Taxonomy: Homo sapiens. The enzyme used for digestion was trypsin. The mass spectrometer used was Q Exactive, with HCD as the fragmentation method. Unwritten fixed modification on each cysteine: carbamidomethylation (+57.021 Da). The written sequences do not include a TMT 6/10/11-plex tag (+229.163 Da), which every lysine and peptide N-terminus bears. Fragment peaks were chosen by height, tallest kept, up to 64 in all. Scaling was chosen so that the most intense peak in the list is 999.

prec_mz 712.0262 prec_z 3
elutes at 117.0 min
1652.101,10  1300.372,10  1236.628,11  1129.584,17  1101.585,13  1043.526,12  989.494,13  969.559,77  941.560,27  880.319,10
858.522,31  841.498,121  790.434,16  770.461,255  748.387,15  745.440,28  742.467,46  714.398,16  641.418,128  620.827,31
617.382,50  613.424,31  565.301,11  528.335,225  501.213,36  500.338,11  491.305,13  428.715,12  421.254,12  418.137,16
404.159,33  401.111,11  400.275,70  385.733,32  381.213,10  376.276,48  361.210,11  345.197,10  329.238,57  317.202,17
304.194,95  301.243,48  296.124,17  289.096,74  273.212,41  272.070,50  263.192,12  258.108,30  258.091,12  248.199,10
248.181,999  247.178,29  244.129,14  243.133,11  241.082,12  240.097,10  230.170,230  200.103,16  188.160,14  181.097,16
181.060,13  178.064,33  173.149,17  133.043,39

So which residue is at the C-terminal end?
Aspartate (D)

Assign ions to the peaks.
491.305 (y2), 748.387 (y4), 329.238 (b1), 400.275 (b2), 528.335 (b3), 641.418 (b4), 770.461 (b5), 841.498 (b6), 969.559 (b7), 1129.584 (b8), 301.243 (a1), 500.338 (a3), 613.424 (a4), 742.467 (a5), 941.560 (a7), 1101.585 (a8), 418.137 (CQE internal), 133.043 (immonium C(cam)), 230.170 (tag ion)

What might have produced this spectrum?
#1 VAQLEAQCQEPCKD | 0.99

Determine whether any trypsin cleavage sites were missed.
1 missed: after K13.